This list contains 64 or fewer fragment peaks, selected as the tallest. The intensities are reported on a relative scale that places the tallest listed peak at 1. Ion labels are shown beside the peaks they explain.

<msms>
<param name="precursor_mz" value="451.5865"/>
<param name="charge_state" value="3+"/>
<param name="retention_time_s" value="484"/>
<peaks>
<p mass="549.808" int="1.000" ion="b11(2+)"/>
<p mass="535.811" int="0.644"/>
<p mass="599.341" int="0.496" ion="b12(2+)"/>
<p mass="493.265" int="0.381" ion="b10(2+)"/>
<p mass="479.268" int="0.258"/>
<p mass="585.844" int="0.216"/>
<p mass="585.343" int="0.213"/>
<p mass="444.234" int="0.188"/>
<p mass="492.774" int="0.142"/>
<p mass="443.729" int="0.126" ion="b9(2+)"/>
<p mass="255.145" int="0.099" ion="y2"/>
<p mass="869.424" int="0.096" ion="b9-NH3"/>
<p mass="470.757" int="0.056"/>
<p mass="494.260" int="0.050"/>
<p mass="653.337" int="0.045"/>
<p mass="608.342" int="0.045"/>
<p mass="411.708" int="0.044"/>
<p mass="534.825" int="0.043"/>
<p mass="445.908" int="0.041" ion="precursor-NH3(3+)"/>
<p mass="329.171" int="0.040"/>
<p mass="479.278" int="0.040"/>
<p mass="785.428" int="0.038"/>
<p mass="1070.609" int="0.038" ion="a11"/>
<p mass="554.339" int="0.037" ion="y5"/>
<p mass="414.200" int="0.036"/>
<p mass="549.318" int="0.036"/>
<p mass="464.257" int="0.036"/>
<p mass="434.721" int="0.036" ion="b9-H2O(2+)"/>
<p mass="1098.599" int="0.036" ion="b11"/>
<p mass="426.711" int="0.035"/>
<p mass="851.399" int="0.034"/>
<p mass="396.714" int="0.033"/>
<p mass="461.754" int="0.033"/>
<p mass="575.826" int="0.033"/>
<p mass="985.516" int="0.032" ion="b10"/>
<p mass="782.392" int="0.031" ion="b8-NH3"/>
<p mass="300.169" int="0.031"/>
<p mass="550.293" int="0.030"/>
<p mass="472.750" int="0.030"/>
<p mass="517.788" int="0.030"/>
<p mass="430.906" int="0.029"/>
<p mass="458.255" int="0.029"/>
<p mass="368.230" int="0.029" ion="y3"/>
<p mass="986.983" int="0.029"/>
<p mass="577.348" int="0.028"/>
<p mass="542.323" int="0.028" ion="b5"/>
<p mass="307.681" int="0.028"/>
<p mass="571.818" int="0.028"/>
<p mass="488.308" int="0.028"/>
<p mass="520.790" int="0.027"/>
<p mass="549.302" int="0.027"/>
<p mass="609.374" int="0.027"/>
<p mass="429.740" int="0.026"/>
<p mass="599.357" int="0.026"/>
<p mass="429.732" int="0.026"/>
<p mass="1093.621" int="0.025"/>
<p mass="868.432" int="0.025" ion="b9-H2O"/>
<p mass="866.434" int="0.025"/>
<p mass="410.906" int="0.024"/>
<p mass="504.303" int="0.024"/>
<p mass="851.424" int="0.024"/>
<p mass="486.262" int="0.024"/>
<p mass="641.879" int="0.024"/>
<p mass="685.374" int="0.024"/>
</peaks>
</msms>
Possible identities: {"SARARAGESVLVH": "99%"}
Modifications: none
Elemental formula: C56H97N21O18
Calculated monoisotopic mass: 1351.7320 Da
Precursor mass error: +4.2 ppm
Matched intensity: 46%
Bonds covered: 6 of 12
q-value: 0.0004
Source protein: Quinone oxidoreductase (Cryz, P47199)
Observed mass: 1351.738 Da

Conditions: Sample organism: Mus musculus. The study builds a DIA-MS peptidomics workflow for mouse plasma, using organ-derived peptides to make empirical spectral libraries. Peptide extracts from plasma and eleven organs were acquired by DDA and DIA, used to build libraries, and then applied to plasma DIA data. Sample details: material: liver; extract: endogenous peptide extract. No protease step here; the peptides were measured undigested. Source instrument: timsTOF HT.